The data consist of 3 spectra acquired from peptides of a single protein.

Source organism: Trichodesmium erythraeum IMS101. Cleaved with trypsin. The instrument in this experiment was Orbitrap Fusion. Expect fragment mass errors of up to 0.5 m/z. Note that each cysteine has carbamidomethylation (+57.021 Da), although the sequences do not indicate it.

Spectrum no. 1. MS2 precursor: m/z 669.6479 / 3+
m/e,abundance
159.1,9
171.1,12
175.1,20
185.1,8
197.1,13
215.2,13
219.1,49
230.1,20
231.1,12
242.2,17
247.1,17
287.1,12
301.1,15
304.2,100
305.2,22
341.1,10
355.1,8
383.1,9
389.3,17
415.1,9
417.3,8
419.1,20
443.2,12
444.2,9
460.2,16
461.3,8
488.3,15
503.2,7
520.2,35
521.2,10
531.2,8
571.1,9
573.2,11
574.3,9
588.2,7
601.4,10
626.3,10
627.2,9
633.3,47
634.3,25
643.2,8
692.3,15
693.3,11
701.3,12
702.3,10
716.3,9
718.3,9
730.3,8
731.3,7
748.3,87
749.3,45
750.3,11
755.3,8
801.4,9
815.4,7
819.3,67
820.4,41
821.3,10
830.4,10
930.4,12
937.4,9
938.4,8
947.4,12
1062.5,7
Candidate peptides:
1. FVGLALDDDNQADLTDER (prob. 99%)
Assigned peaks: 304.2 [y2 or b3]; 748.3 [y6]; 819.3 [y7]; 219.1 [a2]; 633.3 [y5]; 749.3 [y6 13C]; 820.4 [y7 13C]; 520.2 [y4]; 634.3 [y5 13C]; 419.1 [y3]; 175.1 [y1]; 247.1 [b2]; 488.3 [b5]; 947.4 [y8]; 287.1 [y2-NH3 or b3-NH3]; 930.4 [y17++ or y8-NH3]; 521.2 [y4 13C]; 601.4 [b6]; 801.4 [y7-H2O]; 716.3 [b7]; 531.2 [y9++ or b10++]; 730.3 [y6-H2O]; 417.3 [b4]; 503.2 [y4-NH3]

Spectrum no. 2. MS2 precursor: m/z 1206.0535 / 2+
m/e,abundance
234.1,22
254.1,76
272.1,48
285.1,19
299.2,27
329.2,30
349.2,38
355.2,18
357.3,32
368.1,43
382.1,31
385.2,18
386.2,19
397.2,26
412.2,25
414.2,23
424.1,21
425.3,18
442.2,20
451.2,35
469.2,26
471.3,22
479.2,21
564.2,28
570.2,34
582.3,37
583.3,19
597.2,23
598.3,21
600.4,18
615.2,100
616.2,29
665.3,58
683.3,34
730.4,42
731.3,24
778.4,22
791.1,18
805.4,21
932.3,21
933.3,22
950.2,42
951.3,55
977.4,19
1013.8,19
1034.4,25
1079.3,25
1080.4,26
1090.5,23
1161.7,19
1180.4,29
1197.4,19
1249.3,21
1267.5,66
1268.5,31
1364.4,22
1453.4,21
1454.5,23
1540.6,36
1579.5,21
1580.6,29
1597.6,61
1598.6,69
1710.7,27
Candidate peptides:
1. ITGLGGTTIGSWSTEGYDHEDSK (prob. 99%)
Assigned peaks: 615.2 [y5]; 254.1 [b3-H2O]; 1598.6 [y14 13C]; 1267.5 [y11]; 1597.6 [y14]; 272.1 [b3]; 950.2 [y8]; 730.4 [y6]; 349.2 [y3]; 582.3 [b7-H2O]; 1540.6 [y13]; 683.3 [b8-H2O]; 357.3 [a4]; 1268.5 [y11 13C]; 616.2 [y5 13C]; 1180.4 [y10]; 1580.6 [y14-NH3]; 1710.7 [y15]; 1079.3 [y9]; 731.3 [y6 13C]; 414.2 [a5]; 597.2 [y5-H2O]; 1454.5 [y12 13C]; 234.1 [y2]; 471.3 [a6]; 933.3 [y8-NH3]; 1579.5 [y14-H2O]; 1453.4 [y12]; 424.1 [b5-H2O]; 932.3 [y8-H2O]; 442.2 [b5]; 583.3 [b7-H2O 13C]; 1013.8 [y19++]; 600.4 [b7]; 385.2 [b4]

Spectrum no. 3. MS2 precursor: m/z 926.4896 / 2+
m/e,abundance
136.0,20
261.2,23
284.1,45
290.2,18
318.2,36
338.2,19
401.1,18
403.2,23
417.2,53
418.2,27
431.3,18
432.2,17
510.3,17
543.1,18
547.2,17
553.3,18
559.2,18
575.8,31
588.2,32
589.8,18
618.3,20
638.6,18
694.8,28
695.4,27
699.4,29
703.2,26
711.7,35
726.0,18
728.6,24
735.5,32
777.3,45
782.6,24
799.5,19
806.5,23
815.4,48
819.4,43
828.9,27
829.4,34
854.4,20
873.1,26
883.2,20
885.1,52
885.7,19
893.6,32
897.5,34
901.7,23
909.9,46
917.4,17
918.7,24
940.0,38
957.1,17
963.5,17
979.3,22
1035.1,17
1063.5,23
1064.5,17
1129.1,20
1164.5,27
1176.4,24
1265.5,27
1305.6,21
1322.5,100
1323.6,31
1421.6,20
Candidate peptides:
1. IGLFVGTTTGKTEEAAEK (prob. 99%)
Assigned peaks: 1322.5 [y13]; 284.1 [b3]; 777.3 [y7]; 711.7 [y14++]; 1323.6 [y13 13C]; 418.2 [y4]; 1265.5 [y12]; 1164.5 [y11]; 403.2 [a4]; 1063.5 [y10]; 1305.6 [b13]; 1421.6 [y14]; 431.3 [b4]; 401.1 [y4-NH3]; 559.2 [a6]; 547.2 [y5]; 1064.5 [y10 13C]; 917.4 [precursor-H2O++]

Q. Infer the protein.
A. Flavodoxin (fld, O52659).

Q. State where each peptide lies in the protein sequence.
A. IGLFVGTTTGKTEEAAEK (4-21), ITGLGGTTIGSWSTEGYDHEDSK (111-133), FVGLALDDDNQADLTDER (140-157).

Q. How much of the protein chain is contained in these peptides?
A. A total of 59 of 171 residues (35%).